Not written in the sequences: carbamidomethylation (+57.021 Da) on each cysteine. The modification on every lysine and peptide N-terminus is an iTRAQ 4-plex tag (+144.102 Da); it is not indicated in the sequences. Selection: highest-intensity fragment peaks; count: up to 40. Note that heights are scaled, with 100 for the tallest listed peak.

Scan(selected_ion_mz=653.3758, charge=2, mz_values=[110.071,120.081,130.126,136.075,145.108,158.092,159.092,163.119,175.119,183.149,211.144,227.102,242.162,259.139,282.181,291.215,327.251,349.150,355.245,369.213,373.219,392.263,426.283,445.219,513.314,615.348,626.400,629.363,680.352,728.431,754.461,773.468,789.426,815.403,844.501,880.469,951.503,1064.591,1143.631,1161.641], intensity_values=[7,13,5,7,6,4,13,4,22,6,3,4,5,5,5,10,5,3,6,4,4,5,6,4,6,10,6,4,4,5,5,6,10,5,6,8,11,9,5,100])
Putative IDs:
1) PIASIFAWTR	0.99
Modified residues: only the fixed ones | Matched intensity: 41% | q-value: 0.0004 | Observed mass: 1304.737 Da | Order taken from the database: W8-T9
Fragment ions:
175.119	y1
680.352	y5
880.469	y7
951.503	y8
1064.591	y9
242.162	b1
355.245	b2
426.283	b3
513.314	b4
626.400	b5
773.468	b6
844.501	b7
158.092	y1-NH3
259.139	y2-NH3
445.219	y3-NH3
327.251	a2
120.081	Imm-F
159.092	Imm-W
145.108	intact tag

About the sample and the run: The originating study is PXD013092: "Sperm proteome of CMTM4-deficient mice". organism=Mus musculus. Recorded for this sample: material: sperm; itraq mix: Cmtm4 knockout and wild type. The protease used was trypsin. Instrument: Q Exactive.